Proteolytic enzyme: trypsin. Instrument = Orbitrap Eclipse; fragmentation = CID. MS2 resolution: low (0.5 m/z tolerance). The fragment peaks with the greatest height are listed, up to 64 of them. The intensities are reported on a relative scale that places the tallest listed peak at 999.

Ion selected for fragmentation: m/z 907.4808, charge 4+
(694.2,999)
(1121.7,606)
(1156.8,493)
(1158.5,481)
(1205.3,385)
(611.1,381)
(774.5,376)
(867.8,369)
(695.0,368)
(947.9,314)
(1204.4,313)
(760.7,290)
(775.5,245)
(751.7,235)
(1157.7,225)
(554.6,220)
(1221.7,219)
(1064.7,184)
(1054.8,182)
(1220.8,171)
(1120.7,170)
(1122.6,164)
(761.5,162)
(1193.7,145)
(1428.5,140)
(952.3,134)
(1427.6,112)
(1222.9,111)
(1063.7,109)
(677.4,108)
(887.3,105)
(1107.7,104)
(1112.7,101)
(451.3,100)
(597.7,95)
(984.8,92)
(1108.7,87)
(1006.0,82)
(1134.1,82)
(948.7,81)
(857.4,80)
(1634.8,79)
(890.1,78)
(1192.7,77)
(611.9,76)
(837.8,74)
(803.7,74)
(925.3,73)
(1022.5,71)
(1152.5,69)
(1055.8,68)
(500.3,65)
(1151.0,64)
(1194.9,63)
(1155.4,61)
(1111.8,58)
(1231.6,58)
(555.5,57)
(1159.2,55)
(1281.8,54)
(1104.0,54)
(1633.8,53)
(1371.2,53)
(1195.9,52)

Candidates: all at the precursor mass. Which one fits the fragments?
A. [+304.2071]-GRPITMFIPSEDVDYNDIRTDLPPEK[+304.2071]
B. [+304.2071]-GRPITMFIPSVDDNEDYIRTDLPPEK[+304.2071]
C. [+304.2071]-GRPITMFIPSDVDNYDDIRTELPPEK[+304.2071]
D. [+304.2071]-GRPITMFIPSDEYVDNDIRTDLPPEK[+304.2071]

Pick C, [+304.2071]-GRPITMFIPSDVDNYDDIRTELPPEK[+304.2071]. Ion matches (b and y): 16 for A, 18 for B, 25 for C and 18 for D.

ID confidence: 0.99
Annotated peaks:
451.3  y1
500.3  b2-H2O
554.6  b7^2+
611.1  b8^2+
677.4  y3
694.2  y9^2+
751.7  y10^2+ or b11-H2O^2+
760.7  b11^2+
774.5  y4
775.5  y4 13C
867.8  b13^2+
947.9  y13^2+
1006.0  b15^2+
1054.8  y15^2+ or b16-H2O^2+
1063.7  b16^2+
1107.7  b7
1108.7  b7 13C
1155.4  y17^2+
1192.7  a8
1204.4  y18^2+
1220.8  b8
1427.6  b22^2+
1633.8  y25^2+